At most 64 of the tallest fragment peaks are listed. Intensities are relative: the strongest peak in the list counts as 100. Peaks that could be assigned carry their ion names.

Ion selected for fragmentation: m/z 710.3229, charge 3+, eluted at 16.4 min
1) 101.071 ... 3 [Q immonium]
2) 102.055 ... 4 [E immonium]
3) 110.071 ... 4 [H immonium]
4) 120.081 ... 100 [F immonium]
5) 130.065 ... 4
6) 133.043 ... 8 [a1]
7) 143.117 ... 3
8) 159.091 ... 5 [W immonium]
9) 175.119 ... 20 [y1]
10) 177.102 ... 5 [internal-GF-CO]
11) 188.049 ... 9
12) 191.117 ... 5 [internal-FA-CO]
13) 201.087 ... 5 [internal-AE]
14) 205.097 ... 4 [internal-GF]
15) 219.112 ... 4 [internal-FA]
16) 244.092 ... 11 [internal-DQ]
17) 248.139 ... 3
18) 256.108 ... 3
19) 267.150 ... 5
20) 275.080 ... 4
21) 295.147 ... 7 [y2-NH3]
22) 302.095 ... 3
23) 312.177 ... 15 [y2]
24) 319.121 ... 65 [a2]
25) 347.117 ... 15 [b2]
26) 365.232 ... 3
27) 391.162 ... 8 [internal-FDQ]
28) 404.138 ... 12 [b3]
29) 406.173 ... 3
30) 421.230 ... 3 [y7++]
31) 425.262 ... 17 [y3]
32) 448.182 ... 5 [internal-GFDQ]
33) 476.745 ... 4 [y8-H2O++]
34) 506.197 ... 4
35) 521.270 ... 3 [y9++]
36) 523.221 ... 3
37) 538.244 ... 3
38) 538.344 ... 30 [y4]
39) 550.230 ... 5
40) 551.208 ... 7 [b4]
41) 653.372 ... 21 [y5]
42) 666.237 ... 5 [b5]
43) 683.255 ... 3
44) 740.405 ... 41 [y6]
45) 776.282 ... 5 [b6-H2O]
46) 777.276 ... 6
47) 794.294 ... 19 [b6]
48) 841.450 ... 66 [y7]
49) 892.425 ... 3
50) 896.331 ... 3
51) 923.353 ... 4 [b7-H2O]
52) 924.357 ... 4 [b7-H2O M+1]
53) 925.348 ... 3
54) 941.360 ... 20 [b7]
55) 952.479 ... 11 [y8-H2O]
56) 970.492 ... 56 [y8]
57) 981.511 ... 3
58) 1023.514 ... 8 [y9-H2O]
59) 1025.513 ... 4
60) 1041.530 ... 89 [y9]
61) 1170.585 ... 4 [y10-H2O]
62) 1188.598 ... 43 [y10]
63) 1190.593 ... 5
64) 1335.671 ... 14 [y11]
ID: C[Carbamidomethyl]WGFDQFFAETSDILHR
Probability: 99%
Mass error: -0.2 ppm | Intensity explained: 90% | Measured neutral mass: 2127.947 Da

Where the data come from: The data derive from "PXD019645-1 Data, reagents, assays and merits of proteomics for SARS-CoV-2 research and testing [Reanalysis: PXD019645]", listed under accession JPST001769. The enzyme used for digestion was trypsin. Analysis was carried out on Orbitrap Fusion Lumos.